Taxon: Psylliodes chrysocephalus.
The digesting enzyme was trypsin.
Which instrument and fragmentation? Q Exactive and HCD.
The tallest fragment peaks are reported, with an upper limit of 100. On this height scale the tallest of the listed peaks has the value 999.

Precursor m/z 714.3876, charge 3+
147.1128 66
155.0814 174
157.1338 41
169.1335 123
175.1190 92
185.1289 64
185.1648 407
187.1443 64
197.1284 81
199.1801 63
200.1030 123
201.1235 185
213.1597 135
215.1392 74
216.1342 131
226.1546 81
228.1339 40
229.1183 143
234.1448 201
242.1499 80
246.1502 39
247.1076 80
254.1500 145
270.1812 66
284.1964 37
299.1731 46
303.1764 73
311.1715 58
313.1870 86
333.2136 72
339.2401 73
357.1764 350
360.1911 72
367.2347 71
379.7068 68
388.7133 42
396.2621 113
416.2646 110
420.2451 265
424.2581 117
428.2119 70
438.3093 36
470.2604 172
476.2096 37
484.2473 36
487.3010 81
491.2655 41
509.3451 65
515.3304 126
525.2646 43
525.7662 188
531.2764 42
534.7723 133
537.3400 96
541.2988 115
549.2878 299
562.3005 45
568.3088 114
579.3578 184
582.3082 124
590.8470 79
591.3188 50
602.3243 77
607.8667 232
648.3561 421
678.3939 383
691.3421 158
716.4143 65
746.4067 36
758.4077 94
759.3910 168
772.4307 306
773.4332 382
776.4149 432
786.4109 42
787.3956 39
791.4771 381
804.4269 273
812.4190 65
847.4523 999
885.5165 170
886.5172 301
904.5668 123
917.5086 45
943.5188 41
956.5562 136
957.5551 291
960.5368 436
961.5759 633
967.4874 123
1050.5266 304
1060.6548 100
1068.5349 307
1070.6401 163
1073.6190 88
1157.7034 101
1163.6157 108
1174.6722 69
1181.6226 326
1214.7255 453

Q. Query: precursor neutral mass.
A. 2140.141 Da, the result of (m/z minus 1.00728) times 3.

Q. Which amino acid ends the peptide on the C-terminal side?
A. Lysine [K].

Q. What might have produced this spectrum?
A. SKFQAEIYTLIAQVESVSK, probability 0.99

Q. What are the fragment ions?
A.
  147.1128 y1
  234.1448 y2
  333.2136 y3
  420.2451 y4
  549.2878 y5
  648.3561 y6
  776.4149 y7
  388.7133 y7^2+
  847.4523 y8
  960.5368 y9
  1073.6190 y10
  1174.6722 y11
  216.1342 b2
  491.2655 b4
  562.3005 b5
  691.3421 b6
  804.4269 b7
  967.4874 b8
  484.2473 b8^2+
  1068.5349 b9
  534.7723 b9^2+
  1181.6226 b10
  591.3188 b10^2+
  531.2764 y5-H2O
  758.4077 y7-H2O
  759.3910 y7-NH3
  379.7068 y7-H2O^2+
  943.5188 y9-NH3
  786.4109 b7-H2O
  787.3956 b7-NH3
  1050.5266 b9-H2O
  525.7662 b9-H2O^2+
  1163.6157 b10-H2O
  582.3082 b10-H2O^2+
  157.1338 internal-IA-CO
  185.1289 internal-IA
  187.1443 internal-TL-CO
  197.1284 internal-TL-H2O
  200.1030 internal-QA
  215.1392 internal-TL
  228.1339 internal-QV
  299.1731 internal-AQV
  313.1870 internal-IAQ
  428.2119 internal-AQVE
Probably co-isolated: DIQLALGLDLQAR (2+), giving y1 175.1190, b2 229.1183, b3 357.1764, b4 470.2604, y4 487.3010, b5 541.2988, y5 602.3243, y7 772.4307, y8 885.5165, y9 956.5562